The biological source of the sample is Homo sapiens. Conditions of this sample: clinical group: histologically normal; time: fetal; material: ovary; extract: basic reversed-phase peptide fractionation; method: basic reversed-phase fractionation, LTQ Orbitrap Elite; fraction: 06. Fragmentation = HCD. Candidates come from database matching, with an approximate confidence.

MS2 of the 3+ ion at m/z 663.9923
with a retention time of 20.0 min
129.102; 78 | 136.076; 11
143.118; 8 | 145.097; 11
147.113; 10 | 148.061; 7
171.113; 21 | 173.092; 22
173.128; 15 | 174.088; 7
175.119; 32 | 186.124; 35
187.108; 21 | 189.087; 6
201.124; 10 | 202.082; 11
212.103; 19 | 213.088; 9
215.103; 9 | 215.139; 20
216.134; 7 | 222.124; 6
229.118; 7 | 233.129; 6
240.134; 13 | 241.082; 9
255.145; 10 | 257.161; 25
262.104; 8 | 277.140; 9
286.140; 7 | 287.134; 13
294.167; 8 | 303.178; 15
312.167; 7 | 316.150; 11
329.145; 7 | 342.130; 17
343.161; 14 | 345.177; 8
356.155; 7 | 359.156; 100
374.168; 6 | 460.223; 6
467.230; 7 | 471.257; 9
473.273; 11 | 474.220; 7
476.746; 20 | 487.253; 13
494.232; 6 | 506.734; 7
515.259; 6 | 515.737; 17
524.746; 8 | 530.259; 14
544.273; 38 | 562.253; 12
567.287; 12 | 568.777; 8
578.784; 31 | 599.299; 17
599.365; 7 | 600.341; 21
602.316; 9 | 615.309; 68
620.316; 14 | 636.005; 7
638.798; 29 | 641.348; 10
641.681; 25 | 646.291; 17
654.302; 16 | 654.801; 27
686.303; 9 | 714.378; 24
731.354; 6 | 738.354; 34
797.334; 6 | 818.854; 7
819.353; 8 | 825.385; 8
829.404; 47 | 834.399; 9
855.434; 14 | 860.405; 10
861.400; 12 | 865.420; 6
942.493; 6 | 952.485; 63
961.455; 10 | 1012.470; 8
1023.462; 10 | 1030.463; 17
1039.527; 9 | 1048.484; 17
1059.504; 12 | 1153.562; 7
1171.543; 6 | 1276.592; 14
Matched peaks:
- 148.061: y1
- 173.092: b3(2+)
- 240.134: b2-H2O
- 257.161: internal AGK
- 262.104: y2
- 286.140: internal DVA
- 316.150: internal SID
- 342.130: y3-NH3
- 343.161: internal DVAG
- 345.177: b3
- 359.156: y3
- 473.273: b4
- 474.220: internal ESKE
- 487.253: y4
- 515.259: y10(2+)
- 515.737: b9-H2O(2+)
- 524.746: b9(2+)
- 544.273: y5
- 602.316: b5
- 615.309: y6
- 638.798: b11(2+)
- 714.378: y7
- 731.354: b6
- 829.404: y8
- 860.405: b7
- 942.493: y9
- 961.455: b8
- 1030.463: b9-H2O
- 1048.484: b9
- 1276.592: b11
Assignment: KESKEEETSIDVAGKPNE [99%]
Calculated mass: 1988.9538 Da
Intensity explained: 38%
Backbone bonds with an ion: 15 of 17
Protein match: Monocarboxylate transporter 1 (SLC16A1, P53985)
Protein positions: 459-476
Precursor neutral mass: 1988.955 Da
Order taken from the database: K1-S3